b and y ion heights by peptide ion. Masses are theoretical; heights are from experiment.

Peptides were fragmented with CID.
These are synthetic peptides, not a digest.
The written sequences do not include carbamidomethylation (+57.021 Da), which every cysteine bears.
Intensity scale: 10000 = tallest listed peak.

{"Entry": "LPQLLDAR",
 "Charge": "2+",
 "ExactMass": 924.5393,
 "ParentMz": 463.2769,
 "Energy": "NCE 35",
 "ms2": [[175.1190, 385, "y1"], [211.1441, 769, "b2"], [246.1561, 7886, "y2"], [294.1792, 4807, "y5 2+"], [358.2085, 1154, "y6 2+"], [361.1830, 769, "y3"], [406.7349, 10000, "y7 2+"], [452.2867, 1346, "b4"], [474.2671, 1154, "y4"], [565.3708, 577, "b5"], [587.3511, 1538, "y5"], [680.3978, 4807, "b6"], [715.4097, 1538, "y6"], [812.4625, 577, "y7"]]}

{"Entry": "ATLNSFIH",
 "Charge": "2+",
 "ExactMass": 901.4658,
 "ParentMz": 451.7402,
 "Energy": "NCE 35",
 "ms2": [[156.0768, 461, "y1"], [173.0921, 2922, "b2"], [269.1608, 769, "y2"], [286.1761, 308, "b3"], [365.6978, 6152, "y6 2+"], [400.2191, 1230, "b4"], [416.2292, 3999, "y3"], [487.2511, 615, "b5"], [503.2613, 2769, "y4"], [617.3042, 7383, "y5"], [634.3195, 154, "b6"], [730.3882, 10000, "y6"], [747.4036, 308, "b7"], [831.4359, 154, "y7"]]}

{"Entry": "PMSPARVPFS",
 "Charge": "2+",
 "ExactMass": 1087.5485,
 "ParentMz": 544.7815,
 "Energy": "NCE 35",
 "ms2": [[229.1005, 2300, "b2"], [253.1183, 200, "y2"], [316.1326, 2300, "b3"], [350.1711, 1200, "y3"], [370.1996, 200, "b7 2+"], [387.2189, 700, "y7 2+"], [413.1853, 500, "b4"], [418.7260, 600, "b8 2+"], [430.7349, 1300, "y8 2+"], [449.2395, 600, "y4"], [484.2224, 300, "b5"], [492.2602, 5898, "b9 2+"], [496.2551, 500, "y9 2+"], [605.3406, 400, "y5"], [640.3235, 700, "b6"], [676.3777, 600, "y6"], [739.3920, 2600, "b7"], [773.4304, 5698, "y7"], [860.4625, 10000, "y8"], [983.5131, 300, "b9"], [991.5030, 800, "y9"]]}

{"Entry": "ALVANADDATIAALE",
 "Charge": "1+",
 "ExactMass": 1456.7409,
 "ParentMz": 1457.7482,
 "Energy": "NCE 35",
 "ms2": [[469.2769, 100, "b5"], [540.3140, 200, "b6"], [655.3409, 200, "b7"], [770.3679, 500, "b8"], [841.4050, 1000, "b9"], [942.4527, 1700, "b10"], [1055.5367, 4399, "b11"], [1103.5215, 200, "y11"], [1126.5739, 4199, "b12"], [1174.5586, 400, "y12"], [1197.6110, 7598, "b13"], [1273.6271, 200, "y13"], [1310.6951, 10000, "b14"]]}

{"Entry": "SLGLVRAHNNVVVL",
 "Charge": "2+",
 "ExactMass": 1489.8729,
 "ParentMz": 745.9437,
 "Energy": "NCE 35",
 "ms2": [[531.7938, 1500, "b10 2+"], [543.3501, 200, "y5"], [581.3280, 5601, "b11 2+"], [617.3749, 1200, "y11 2+"], [626.3984, 200, "b6"], [630.8622, 10000, "b12 2+"], [645.8857, 200, "y12 2+"], [657.3930, 300, "y6"], [680.3964, 5898, "b13 2+"], [697.4355, 200, "b7"], [834.4944, 500, "b8"], [948.5374, 200, "b9"], [1021.5901, 200, "y9"], [1062.5803, 100, "b10"], [1120.6586, 100, "y10"], [1161.6487, 300, "b11"], [1260.7172, 300, "b12"]]}

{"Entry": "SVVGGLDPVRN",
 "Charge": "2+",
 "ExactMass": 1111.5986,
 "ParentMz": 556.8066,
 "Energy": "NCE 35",
 "ms2": [[187.1077, 800, "b2"], [286.1761, 800, "b3"], [289.1619, 600, "y2"], [343.1976, 600, "b4"], [400.2191, 200, "b5"], [414.2221, 200, "y8 2+"], [463.7563, 10000, "y9 2+"], [485.2831, 4299, "y4"], [490.7798, 1801, "b10 2+"], [513.3031, 1200, "b6"], [600.3100, 3701, "y5"], [628.3301, 1899, "b7"], [713.3940, 900, "y6"], [770.4155, 1899, "y7"], [824.4512, 500, "b9"], [827.4370, 4199, "y8"], [926.5054, 2100, "y9"], [980.5524, 900, "b10"]]}

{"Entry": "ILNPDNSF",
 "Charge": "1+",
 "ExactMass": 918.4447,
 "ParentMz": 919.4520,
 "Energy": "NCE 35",
 "ms2": [[341.2183, 400, "b3"], [482.1881, 100, "y4"], [553.2980, 400, "b5"], [579.2409, 10000, "y5"], [667.3409, 1100, "b6"], [693.2839, 2600, "y6"], [754.3730, 2200, "b7"], [806.3679, 1100, "y7"]]}

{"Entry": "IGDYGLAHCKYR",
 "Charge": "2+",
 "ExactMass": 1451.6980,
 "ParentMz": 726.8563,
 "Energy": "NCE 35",
 "ms2": [[286.1397, 500, "b3"], [338.1823, 700, "y2"], [417.7056, 200, "y6 2+"], [449.2031, 100, "b4"], [466.2773, 800, "y3"], [474.2476, 400, "y7 2+"], [502.7584, 800, "y8 2+"], [506.2245, 600, "b5"], [584.2900, 10000, "y9 2+"], [619.3086, 400, "b6"], [626.3079, 2900, "y4"], [639.8004, 200, "b11 2+"], [641.8035, 2000, "y10 2+"], [670.3142, 2200, "y11 2+"], [690.3457, 600, "b7"], [763.3668, 4600, "y5"], [827.4046, 1100, "b8"], [834.4039, 4600, "y6"], [947.4880, 1100, "y7"], [987.4353, 600, "b9"], [1004.5095, 2000, "y8"], [1115.5303, 600, "b10"], [1167.5728, 200, "y9"], [1278.5936, 200, "b11"]]}

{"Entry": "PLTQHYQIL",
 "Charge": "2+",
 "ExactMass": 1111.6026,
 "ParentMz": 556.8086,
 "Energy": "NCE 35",
 "ms2": [[211.1441, 300, "b2"], [245.1860, 900, "y2"], [312.1918, 100, "b3"], [373.2445, 200, "y3"], [434.7192, 7500, "b7 2+"], [440.2504, 200, "b4"], [491.2613, 10000, "b8 2+"], [536.3079, 300, "y4"], [577.3093, 800, "b5"], [673.3668, 300, "y5"], [740.3726, 800, "b6"], [868.4312, 3301, "b7"], [902.4730, 1000, "y7"], [981.5153, 400, "b8"], [1015.5571, 100, "y8"]]}

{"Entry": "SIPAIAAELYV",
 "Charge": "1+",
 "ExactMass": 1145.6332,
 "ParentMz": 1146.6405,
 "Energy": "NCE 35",
 "ms2": [[553.3344, 1471, "b6"], [624.3715, 294, "b7"], [753.4141, 2059, "b8"], [778.4345, 294, "y7"], [849.4716, 883, "y8"], [866.4982, 3235, "b9"], [946.5244, 5293, "y9"], [1029.5615, 10000, "b10"]]}

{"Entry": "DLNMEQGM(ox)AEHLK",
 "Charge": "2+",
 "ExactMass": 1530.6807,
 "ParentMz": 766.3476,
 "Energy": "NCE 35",
 "ms2": [[229.1183, 600, "b2"], [260.1969, 1000, "y2"], [343.1612, 3601, "b3"], [372.6891, 100, "y6 2+"], [397.2558, 2600, "y3"], [465.2291, 400, "y8 2+"], [474.2017, 1500, "b4"], [526.2984, 1899, "y4"], [529.7504, 500, "y9 2+"], [595.2706, 3000, "y10 2+"], [597.3355, 3301, "y5"], [603.2443, 2400, "b5"], [652.2921, 10000, "y11 2+"], [693.2949, 900, "b12 2+"], [708.8341, 7998, "y12 2+"], [731.3029, 1899, "b6"], [744.3709, 2300, "y6"], [788.3243, 500, "b7"], [801.3923, 8799, "y7"], [929.4509, 5898, "y8"], [935.3597, 600, "b8"], [1006.3969, 800, "b9"], [1058.4935, 6899, "y9"], [1135.4395, 900, "b10"], [1189.5341, 2300, "y10"], [1272.4983, 1500, "b11"], [1303.5769, 600, "y11"], [1385.5824, 1700, "b12"]]}

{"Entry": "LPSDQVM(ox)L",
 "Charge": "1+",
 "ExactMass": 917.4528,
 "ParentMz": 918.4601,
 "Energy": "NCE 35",
 "ms2": [[279.1373, 500, "y2"], [298.1761, 100, "b3"], [378.2057, 600, "y3"], [413.2031, 900, "b4"], [506.2643, 900, "y4"], [541.2617, 3000, "b5"], [621.2913, 600, "y5"], [640.3301, 10000, "b6"], [708.3232, 800, "y6"], [787.3655, 5000, "b7"], [805.3760, 3799, "y7"]]}